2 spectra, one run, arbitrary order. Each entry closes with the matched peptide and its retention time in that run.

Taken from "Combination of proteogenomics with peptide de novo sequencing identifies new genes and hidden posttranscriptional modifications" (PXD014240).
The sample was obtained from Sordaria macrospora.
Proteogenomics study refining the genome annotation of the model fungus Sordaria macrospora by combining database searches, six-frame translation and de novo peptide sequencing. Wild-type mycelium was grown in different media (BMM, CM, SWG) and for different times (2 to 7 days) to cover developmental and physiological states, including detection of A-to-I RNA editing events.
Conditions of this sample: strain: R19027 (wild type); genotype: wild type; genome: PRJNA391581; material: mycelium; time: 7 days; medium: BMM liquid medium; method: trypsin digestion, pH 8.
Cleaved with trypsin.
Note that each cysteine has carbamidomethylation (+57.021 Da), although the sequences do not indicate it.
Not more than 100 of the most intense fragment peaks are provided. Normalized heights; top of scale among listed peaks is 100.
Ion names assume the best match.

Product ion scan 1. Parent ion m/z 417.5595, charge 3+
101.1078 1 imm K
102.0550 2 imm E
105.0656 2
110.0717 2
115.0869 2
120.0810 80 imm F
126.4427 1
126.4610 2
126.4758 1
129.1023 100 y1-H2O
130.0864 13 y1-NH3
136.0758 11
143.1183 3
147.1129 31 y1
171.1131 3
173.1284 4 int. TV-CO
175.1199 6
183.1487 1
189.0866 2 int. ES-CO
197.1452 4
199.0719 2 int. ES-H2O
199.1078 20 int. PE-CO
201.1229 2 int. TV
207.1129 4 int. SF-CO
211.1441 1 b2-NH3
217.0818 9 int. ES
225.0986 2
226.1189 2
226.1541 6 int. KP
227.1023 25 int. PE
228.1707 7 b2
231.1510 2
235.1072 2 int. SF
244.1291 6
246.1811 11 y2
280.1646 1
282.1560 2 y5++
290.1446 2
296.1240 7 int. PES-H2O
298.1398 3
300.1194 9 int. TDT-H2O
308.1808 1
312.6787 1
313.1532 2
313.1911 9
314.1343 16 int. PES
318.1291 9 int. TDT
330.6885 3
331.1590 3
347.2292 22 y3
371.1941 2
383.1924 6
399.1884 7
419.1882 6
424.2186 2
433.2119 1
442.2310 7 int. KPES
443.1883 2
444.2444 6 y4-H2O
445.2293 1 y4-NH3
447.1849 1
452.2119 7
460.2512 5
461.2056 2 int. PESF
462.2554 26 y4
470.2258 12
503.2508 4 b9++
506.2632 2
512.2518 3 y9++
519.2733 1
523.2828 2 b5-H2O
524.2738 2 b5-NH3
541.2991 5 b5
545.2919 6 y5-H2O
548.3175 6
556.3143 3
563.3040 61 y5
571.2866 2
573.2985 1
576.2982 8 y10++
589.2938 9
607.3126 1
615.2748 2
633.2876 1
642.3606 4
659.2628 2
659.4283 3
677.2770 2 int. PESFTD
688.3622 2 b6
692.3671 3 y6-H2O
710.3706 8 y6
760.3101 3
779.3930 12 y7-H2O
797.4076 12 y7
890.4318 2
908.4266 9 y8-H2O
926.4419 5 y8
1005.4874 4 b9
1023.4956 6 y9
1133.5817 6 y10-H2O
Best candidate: VKPESFTDTVK
Conf.: very strong, 99%
Elution time: 18.7 minutes

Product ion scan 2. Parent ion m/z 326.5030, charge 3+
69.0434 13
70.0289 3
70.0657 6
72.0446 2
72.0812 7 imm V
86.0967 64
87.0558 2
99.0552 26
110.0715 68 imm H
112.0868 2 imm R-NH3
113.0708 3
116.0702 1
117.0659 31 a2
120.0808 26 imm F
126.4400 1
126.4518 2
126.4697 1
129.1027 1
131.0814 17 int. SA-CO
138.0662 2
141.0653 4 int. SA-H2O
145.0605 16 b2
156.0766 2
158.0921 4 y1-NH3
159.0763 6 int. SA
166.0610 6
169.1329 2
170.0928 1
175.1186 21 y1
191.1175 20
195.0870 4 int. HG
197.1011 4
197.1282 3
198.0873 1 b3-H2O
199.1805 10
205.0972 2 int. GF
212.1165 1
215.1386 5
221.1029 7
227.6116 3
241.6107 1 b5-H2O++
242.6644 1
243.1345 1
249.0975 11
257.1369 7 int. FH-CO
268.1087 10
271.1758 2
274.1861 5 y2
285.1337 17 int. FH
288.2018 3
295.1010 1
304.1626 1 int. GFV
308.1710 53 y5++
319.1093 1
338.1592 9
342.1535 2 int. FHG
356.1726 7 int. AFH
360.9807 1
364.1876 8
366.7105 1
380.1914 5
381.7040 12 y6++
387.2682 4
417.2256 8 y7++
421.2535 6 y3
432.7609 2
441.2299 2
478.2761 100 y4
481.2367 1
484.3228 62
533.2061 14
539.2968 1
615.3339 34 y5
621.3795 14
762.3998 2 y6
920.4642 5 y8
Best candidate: GSAFHGFVR
Conf.: very strong, 99%
Elution time: 17.9 minutes